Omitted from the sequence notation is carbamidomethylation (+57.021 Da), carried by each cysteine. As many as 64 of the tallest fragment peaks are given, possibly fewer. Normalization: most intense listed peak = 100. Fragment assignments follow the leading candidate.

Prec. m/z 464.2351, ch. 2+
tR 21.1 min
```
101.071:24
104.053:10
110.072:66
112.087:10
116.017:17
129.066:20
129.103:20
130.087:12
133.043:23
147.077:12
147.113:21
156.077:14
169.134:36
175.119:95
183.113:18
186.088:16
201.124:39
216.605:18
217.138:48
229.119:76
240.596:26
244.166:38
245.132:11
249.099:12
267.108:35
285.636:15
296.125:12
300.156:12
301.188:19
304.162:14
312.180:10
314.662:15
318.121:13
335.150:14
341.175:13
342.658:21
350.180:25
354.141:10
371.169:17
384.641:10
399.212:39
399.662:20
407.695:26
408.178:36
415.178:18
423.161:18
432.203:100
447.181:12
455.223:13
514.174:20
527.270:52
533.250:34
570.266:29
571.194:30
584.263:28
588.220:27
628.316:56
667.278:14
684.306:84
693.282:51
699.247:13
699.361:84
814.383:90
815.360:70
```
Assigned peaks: y1 (175.119); y2 (312.180); y3 (399.212); y4 (527.270); y5 (628.316); y5 2+ (314.662); y6 (699.361); y6 2+ (350.180); y7 (814.383); y7 2+ (407.695); b2 (229.119); b3 (300.156); y6-H2O 2+ (341.175); a2 (201.124); immonium Q (101.071); immonium H (110.072); immonium R-NH3 (112.087)
Proposed sequence: LDATQSHR, 99%
Mods: none
Calculated monoisotopic mass: 926.4570 Da
Matched intensity: 38%
Bonds covered: 7 of 7
Source protein: Cyclin T1 (CCNT1, A0A8V0ZR75)
Residues: 407-414
Observed mass: 926.456 Da
Order taken from the database: none
Probable second peptide in the scan: HESCGQCTPCR, 3+, precursor 464.51. Ions: b2 (267.108); y2 (335.150); b3 (354.141); y3 (432.203); b4 (514.174); y4 (533.250); b5 (571.194); y5 (693.282)

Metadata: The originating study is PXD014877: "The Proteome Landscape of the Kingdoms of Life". Conditions of this sample: organism: Gallus gallus; fraction: high-pH fraction 7. Protein digestion was performed with trypsin. Measured on Q Exactive (HCD).